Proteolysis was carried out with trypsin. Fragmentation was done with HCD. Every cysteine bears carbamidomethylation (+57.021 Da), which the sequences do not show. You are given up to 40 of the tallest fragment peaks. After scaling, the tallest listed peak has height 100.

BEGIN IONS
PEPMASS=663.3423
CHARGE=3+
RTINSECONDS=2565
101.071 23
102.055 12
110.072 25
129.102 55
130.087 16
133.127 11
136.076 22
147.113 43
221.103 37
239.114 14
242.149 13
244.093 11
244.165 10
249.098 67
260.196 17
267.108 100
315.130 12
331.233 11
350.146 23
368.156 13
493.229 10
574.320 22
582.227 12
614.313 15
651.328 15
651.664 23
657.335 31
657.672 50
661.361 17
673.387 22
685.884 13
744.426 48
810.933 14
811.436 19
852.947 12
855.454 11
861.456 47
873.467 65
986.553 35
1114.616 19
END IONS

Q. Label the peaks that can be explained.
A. {"101.071": "imm Q", "102.055": "a1", "110.072": "imm H", "129.102": "y1-H2O", "130.087": "y1-NH3", "136.076": "imm Y", "147.113": "y1", "239.114": "a2", "242.149": "int QL", "244.093": "int NE", "249.098": "b2-H2O", "260.196": "y2", "267.108": "b2", "315.130": "int NEA", "331.233": "y3", "350.146": "b3-H2O", "368.156": "b3", "574.320": "y5", "657.335": "precursor-H2O^3", "657.672": "precursor-H2O^3+i", "673.387": "y6", "685.884": "y12^2", "744.426": "y7", "810.933": "y14^2", "811.436": "y14^2+i", "852.947": "y15-NH3^2", "855.454": "y8-H2O", "861.456": "y15^2", "873.467": "y8", "986.553": "y9", "1114.616": "y10"}

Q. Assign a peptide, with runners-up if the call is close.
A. EHTSYKQQLEAVNEAIK
Est. probability: 99%
Competing matches: none

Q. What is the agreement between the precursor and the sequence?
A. The deviation from the calculated m/z of 663.3410 is +2.0 ppm.

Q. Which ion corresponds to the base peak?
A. It is b2 at m/z 267.108: the first 2 residues (EH), charge 1+.

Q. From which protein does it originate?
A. Structural maintenance of chromosomes protein 2 (SMC2, O95347), residues 832 to 848.